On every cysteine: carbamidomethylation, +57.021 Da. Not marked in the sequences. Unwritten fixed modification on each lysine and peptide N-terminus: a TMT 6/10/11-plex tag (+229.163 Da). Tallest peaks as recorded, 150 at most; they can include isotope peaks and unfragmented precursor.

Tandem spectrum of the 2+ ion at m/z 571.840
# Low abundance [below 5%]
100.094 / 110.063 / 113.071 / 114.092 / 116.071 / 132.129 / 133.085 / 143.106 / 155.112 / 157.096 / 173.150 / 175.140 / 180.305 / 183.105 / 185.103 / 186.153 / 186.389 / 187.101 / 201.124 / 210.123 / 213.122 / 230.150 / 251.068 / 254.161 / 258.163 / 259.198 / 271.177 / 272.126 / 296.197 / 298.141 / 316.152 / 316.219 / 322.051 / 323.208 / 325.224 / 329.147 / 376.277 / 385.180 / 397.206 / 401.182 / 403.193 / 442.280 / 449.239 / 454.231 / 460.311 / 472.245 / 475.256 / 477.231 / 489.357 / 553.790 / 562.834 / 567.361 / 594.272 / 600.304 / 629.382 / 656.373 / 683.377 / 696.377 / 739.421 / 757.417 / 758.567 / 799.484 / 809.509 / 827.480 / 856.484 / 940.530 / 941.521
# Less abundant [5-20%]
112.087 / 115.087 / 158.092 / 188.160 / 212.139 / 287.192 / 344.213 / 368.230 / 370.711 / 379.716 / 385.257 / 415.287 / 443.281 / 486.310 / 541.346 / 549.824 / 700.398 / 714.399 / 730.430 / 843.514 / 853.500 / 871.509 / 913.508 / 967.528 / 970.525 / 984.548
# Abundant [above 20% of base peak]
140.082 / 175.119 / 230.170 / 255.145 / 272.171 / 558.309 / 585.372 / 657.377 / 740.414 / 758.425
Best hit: GGVDVTLPR
Probability: 99%
Modifications: only the fixed ones; Formula: C47[13C]4H88N13[15N]O15; Calculated mass: 1141.6658 Da; Intensity explained: 74%; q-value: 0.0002; Source protein: Neuroblast differentiation-associated protein AHNAK (AHNAK, Q09666); Organism: Homo sapiens; Precursor neutral mass: 1141.665 Da
Interpreted peaks:
- b4, 558.309
- y2-17, 255.145
- y5, 585.372
- b6, 758.425
- b5, 657.377
- y2, 272.171
- y1, 175.119
- intact tag, 230.170
- b6-18, 740.414
- y1-17, 158.092
- b3, 443.281
- imm. R-17, 112.087
- a3, 415.287
- b7, 871.509
- b2, 344.213
- y3, 385.257
- a6, 730.430
- y6, 700.398
- a7, 843.514
- b1, 287.192
- b7-18, 853.500
- y3-17, 368.230
- a5, 629.382
- y8, 856.484
- parent-18^2+, 562.834
- y5-18, 567.361
- a1, 259.198
- internal DVT-18, 298.141
- internal VT, 201.124
- y2-18, 254.161
- a2, 316.219
- y6-17, 683.377
- internal GVD, 272.126
- internal GV, 157.096
- internal DVT, 316.152

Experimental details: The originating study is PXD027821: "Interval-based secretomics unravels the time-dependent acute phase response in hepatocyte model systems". Taxonomy: Homo sapiens. Recorded for this sample: material: secretome (cell culture supernatant). Enzyme: trypsin. Run on Q Exactive.